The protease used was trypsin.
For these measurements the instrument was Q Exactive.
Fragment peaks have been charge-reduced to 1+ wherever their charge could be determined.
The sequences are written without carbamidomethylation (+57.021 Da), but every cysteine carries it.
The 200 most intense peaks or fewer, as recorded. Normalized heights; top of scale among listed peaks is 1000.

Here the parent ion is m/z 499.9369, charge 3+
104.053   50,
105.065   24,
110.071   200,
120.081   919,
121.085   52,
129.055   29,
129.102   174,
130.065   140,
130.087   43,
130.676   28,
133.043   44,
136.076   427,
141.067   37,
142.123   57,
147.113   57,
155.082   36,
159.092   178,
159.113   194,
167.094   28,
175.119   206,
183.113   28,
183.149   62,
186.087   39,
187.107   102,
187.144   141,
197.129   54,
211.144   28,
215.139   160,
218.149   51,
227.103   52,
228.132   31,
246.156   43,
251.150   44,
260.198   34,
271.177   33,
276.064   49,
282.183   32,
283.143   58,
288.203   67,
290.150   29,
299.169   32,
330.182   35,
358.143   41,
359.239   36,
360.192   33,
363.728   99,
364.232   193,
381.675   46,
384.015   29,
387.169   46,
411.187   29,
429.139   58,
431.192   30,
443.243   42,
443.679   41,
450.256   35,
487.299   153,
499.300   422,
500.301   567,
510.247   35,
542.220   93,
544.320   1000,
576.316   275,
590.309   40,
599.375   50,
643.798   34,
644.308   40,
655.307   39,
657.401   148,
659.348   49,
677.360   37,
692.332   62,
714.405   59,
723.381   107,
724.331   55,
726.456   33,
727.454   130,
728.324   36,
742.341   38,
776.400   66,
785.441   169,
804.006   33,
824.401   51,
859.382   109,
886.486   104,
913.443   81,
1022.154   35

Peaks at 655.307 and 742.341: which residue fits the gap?
A difference of 87.034 is observed; it matches serine (S), residue mass 87.032.

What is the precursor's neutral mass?
1496.789 Da. Working: subtract the proton mass 1.00728 from the m/z, then multiply by 3.

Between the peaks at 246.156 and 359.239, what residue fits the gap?
The gap is 113.083, which matches leucine or isoleucine (L/I), residue mass 113.084.

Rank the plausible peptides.
1. MCHLLSVIGGALAR - 99%

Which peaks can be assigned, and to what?
104.053 is immonium M, 110.071 is immonium H, 133.043 is immonium C(cam), 175.119 is y1, 186.087 is internal GGA, 246.156 is y2, 299.169 is internal IGGA, 359.239 is y3, 364.232 is internal HLL, 429.139 is b3, 487.299 is y5, 542.220 is b4, 544.320 is y6, 655.307 is b5, 657.401 is y7, 724.331 is b6-H2O, 742.341 is b6

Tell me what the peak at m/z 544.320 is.
The annotation at m/z 544.320 is y6, which stands for the last 6 residues (GGALAR), charge 1+.

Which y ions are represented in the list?
y1, y2, y3, y5, y6 and y7.